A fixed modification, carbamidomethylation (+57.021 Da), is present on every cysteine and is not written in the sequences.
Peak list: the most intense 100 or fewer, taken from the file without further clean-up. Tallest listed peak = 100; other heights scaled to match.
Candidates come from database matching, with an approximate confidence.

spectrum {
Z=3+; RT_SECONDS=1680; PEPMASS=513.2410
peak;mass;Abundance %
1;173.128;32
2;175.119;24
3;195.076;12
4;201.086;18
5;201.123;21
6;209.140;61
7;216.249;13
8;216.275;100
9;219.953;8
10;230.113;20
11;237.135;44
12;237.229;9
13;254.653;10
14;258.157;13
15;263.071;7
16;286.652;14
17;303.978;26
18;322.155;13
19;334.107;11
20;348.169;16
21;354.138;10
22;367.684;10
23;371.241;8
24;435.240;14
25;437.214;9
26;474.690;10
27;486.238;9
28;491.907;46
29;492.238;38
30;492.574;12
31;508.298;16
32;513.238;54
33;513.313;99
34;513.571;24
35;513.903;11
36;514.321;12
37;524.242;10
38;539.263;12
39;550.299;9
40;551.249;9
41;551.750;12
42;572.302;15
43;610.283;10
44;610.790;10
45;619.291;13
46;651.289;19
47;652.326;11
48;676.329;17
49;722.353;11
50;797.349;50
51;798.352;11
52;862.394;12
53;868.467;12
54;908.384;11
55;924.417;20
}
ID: HVEALGDEDHIM(ox)R
Conf.: 99%
Modifications: oxidation on M12
Formula: C63H100N20O23S
Calculated monoisotopic mass: 1536.6991 Da
Precursor error: +1.4 ppm
Share of listed intensity explained: 47%
Cleavages seen: 8 of 12
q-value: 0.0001
From protein: Alpha-2-macroglobulin receptor-associated protein precursor (lrpap1, A0A8M1PJ59)
Location: 293-305
Residues whose order the peaks leave open: H1-V2, E3-A4, G6-D7, E8-D9
Matched peaks: 175.119 (y1), 322.155 (y2), 435.240 (y3), 572.302 (y4), 286.652 (y4^2), 551.249 (y9^2), 651.289 (y11^2), 237.135 (b2), 437.214 (b4), 550.299 (b5), 722.353 (b7), 258.157 (y2-CH4SO), 371.241 (y3-CH4SO), 508.298 (y4-CH4SO), 254.653 (y4-CH4SO^2), 924.417 (y8-CH4SO), 619.291 (y11-CH4SO^2), 348.169 (b3-H2O), 209.140 (a2), 491.907 (prec-CH4SO^3), 513.238 (prec^3), 492.238 (prec-CH4SO^3 13C), 492.574 (prec-CH4SO^3 13C2), 513.571 (prec^3 13C), 513.903 (prec^3 13C2), 551.750 (y9^2 13C)

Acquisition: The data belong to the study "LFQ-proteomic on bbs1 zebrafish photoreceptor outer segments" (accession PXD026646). Sample species: Danio rerio. Conditions of this sample: material: photoreceptor outer segments (retina); genotype: bbs1 knockout; time: adult, 5 months; extract: sucrose gradient enriched outer segments. The protease here was trypsin. MS instrument: Q Exactive HF | fragmentation: HCD.